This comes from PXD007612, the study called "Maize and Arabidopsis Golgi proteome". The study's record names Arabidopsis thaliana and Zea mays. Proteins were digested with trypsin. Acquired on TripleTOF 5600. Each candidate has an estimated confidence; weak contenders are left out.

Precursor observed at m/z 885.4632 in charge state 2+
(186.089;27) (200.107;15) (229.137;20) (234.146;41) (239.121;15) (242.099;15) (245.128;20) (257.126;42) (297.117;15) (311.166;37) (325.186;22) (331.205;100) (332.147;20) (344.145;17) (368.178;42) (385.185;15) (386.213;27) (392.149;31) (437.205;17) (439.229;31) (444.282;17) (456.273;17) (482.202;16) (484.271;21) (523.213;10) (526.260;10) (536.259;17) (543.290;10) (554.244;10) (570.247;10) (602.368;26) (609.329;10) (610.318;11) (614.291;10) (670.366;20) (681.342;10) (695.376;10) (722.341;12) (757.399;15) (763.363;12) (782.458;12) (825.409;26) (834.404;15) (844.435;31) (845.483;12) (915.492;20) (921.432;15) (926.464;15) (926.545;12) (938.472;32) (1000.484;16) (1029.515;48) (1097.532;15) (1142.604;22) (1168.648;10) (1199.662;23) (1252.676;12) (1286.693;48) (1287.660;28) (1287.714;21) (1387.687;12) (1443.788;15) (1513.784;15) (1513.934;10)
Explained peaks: 234.146 y2 +SK, 331.205 y3 +P, 444.282 y4 +I, 602.368 y6 +AS, 844.435 y9 +GNA, 915.492 y10 +A, 1029.515 y11 +N, 1142.604 y12 +L, 1199.662 y13 +G, 1286.693 y14 +S, 1513.784 y17 +AGV, 757.399 y17^2, 186.089 b2 +NA, 257.126 b3 +A, 385.185 b5 +AG, 926.464 b11, 1097.532 b13 +GN, 239.121 b3-18, 554.244 b7-17, 610.318 b8-18, 229.137 a3, 200.107 int. AAG, 1287.714 y14 iso1
Putative peptide: NAAAGVSGLNAGNAASIPSK (prob. 0.99)
Mods: none
Mass error: +2.9 ppm
Intensity explained: 46%
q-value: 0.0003
Precursor neutral mass: 1768.912 Da
Stretches of unproven order: N1-A2, A4-G5, G12-N13, A15-S16, S19-K20